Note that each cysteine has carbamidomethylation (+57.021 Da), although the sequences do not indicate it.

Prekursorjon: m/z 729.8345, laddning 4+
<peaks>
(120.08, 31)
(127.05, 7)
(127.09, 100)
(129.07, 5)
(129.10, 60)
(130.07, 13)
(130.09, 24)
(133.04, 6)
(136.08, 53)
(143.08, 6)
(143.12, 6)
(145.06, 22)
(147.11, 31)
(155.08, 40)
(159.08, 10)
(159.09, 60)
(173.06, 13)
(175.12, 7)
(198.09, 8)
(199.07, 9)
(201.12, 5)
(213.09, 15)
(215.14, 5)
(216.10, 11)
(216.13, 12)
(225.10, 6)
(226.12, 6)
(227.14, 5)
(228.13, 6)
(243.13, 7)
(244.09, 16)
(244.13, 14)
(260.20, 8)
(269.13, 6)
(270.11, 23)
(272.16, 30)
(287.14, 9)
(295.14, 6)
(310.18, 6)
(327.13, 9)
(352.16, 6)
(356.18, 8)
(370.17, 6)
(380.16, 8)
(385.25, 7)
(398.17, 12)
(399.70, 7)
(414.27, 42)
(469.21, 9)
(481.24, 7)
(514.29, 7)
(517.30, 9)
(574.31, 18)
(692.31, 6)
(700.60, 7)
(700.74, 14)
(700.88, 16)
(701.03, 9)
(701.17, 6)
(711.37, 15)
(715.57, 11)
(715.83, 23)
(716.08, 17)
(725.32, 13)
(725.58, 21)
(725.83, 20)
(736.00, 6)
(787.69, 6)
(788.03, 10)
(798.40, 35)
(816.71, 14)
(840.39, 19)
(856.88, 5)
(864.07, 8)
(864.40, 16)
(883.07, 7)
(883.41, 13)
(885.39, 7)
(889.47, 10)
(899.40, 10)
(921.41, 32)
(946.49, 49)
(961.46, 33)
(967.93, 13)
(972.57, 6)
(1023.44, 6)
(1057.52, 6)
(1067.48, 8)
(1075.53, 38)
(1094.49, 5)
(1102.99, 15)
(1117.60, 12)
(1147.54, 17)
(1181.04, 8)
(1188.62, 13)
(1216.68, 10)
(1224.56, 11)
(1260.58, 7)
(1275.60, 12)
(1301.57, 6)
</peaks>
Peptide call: GPN(deam)GAASGVAAQHSQCFGAWYSHCPGLK
Est. probability: 98%
Elemental formula: C126H182N38O39S2
Calculated mass: 2915.2868 Da
Matched intensity: 74%
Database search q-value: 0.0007
From protein: Pyruvate dehydrogenase E1 component subunit beta (733134, A0A8R2GB13)
Location: 145-172
Organism: Bombyx mori
Neutral mass: 2915.309 Da
Annotated peaks: 147.11 = y1; 260.20 = y2; 414.27 = y4; 711.37 = y6; 356.18 = y6++; 798.40 = y7; 399.70 = y7++; 961.46 = y8; 481.24 = y8++; 1147.54 = y9; 1275.60 = y11; 899.40 = y15++; 967.93 = y16++; 1067.48 = y18++; 1102.99 = y19++; 1181.04 = y21++; 787.69 = y21+++; 1224.56 = y22++; 816.71 = y22+++; 840.39 = y23+++; 864.07 = y24+++; 883.07 = y25+++; 921.41 = y26+++; 715.57 = y27++++; 155.08 = b2; 270.11 = b3; 327.13 = b4; 398.17 = b5; 469.21 = b6; 885.39 = b19++; 129.10 = y1-H2O; 130.09 = y1-NH3; 1023.44 = y17-NH3++; 380.16 = b5-H2O; 127.09 = a2; 370.17 = a5; 725.32 = parent-H2O++++; 725.58 = parent-NH3++++; 127.05 = int. SG-H2O; 129.07 = int. GA; 143.08 = int. AA; 145.06 = int. SG; 159.08 = int. AS; 173.06 = int. N(deam)G; 198.09 = int. SQ-H2O; 213.09 = int. PN(deam); 216.10 = int. SQ; 225.10 = int. HS; 226.12 = int. SGV-H2O; 228.13 = int. GVA; 244.09 = int. N(deam)GA; 244.13 = int. SGV; 287.14 = int. GAAS; 120.08 = imm F; 133.04 = imm C(cam); 136.08 = imm Y; 159.09 = imm W; 715.83 = y27++++ 13C; 716.08 = y27++++ 13C2; 725.83 = parent-NH3++++ 13C; 788.03 = y21+++ 13C; 864.40 = y24+++ 13C; 883.41 = y25+++ 13C

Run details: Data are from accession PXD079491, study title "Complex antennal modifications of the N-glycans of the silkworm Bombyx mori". Material from Bombyx mori was analysed. Recorded for this sample: extract: HILIC glycopeptide enrichment, trypsin in-solution digest. Protein cleavage by trypsin. Instrument: Q Exactive HF, HCD.